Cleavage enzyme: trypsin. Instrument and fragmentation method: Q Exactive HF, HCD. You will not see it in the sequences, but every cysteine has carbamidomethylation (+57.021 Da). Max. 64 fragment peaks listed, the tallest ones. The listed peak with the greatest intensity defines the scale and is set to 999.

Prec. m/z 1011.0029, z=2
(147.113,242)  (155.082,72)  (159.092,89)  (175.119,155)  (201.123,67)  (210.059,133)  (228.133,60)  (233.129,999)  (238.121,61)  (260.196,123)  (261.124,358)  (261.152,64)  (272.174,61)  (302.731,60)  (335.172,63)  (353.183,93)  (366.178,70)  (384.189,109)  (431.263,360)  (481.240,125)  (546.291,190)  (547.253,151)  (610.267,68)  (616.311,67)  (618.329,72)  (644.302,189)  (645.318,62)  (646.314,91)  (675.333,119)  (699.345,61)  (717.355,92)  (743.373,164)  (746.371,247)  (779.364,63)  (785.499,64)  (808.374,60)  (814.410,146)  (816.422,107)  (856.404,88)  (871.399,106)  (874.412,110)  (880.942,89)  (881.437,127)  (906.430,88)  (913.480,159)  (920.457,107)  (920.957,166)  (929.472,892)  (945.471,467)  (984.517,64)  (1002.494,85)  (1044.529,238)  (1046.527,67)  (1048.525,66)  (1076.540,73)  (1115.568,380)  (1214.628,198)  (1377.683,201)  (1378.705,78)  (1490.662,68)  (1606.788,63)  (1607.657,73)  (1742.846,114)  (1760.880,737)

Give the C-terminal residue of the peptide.
Lysine, symbol K.

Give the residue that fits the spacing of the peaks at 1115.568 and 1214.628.
Between the peaks lies a gap of 99.060, matching valine (V), for which the residue mass is 99.068.

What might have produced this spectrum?
YPPGTQYVAVAQAEDGNLK
ID confidence: 99%

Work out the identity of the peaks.
147.113 = y1, 155.082 = internal-PG, 228.133 = internal-NL, 233.129 = a2, 260.196 = y2, 261.124 = b2, 353.183 = internal-PPGT, 384.189 = internal-PGTQ, 431.263 = y4, 481.240 = internal-PPGTQ, 546.291 = y5, 547.253 = internal-PGTQY, 616.311 = a6, 644.302 = b6, 675.333 = y6, 746.371 = y7, 856.404 = y8-18, 874.412 = y8, 880.942 = y17^2, 881.437 = y17^2 13C, 906.430 = b8, 920.457 = y18-18^2, 920.957 = y18-17^2, 929.472 = y18^2, 945.471 = y9, 1002.494 = p-17^2, 1044.529 = y10, 1076.540 = b10, 1115.568 = y11, 1214.628 = y12, 1377.683 = y13, 1606.788 = y15, 1742.846 = y17-18, 1760.880 = y17

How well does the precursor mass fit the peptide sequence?
Error in ppm: +0.5 (calculated m/z 1011.0024).

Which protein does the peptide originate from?
ATP-dependent RNA helicase DDX1 (CELE_Y55F3BR.1, Q9N341, Caenorhabditis elegans), residues 249 to 267.

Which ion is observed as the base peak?
The peak at m/z 233.129 comes from a2, that is, the first 2 residues (YP), charge 1+, minus CO.